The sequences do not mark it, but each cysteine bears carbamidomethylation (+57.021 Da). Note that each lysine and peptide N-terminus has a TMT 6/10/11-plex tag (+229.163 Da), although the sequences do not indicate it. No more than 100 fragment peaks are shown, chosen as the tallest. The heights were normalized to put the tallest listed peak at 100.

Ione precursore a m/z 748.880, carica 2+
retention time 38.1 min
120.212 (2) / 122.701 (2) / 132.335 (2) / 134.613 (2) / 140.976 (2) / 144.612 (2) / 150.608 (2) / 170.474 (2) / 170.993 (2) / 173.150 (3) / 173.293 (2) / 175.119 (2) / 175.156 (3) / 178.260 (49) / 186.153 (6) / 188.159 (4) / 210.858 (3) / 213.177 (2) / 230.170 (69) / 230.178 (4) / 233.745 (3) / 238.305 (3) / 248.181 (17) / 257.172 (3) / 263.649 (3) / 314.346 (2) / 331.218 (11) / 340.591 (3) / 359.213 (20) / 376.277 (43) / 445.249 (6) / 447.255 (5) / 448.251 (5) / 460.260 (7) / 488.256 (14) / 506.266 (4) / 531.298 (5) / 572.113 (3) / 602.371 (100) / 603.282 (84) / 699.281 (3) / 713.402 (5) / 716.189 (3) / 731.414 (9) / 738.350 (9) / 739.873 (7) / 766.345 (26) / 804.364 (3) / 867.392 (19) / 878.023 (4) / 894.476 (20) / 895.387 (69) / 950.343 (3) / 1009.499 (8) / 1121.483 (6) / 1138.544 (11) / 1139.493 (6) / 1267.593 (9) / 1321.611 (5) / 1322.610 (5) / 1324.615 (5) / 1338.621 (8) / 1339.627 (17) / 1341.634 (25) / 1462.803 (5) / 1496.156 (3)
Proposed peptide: EEDYEPEK (high)
Elemental formula: C60[13C]8H103N11[15N]2O24
Intensity explained: 67%
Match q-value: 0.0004
Order not fixed by the main ion series: P6-E7
Fragment matches: {"y3": 602.371, "b3": 603.282, "whole tag": 230.170, "b5": 895.387, "y1": 376.277, "b4": 766.345, "y5": 894.476, "b1": 359.213, "a5": 867.392, "b2": 488.256, "a1": 331.218, "y7": 1138.544, "a4": 738.350, "y4": 731.414, "y6": 1009.499, "parent-H2O(2+)": 739.873, "a2": 460.260, "b7": 1121.483, "y4-H2O": 713.402}

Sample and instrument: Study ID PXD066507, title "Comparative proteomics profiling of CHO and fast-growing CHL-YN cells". organism=Cricetulus griseus. The proteins had been digested by trypsin. Note that the data were acquired on Orbitrap Fusion Lumos with HCD fragmentation.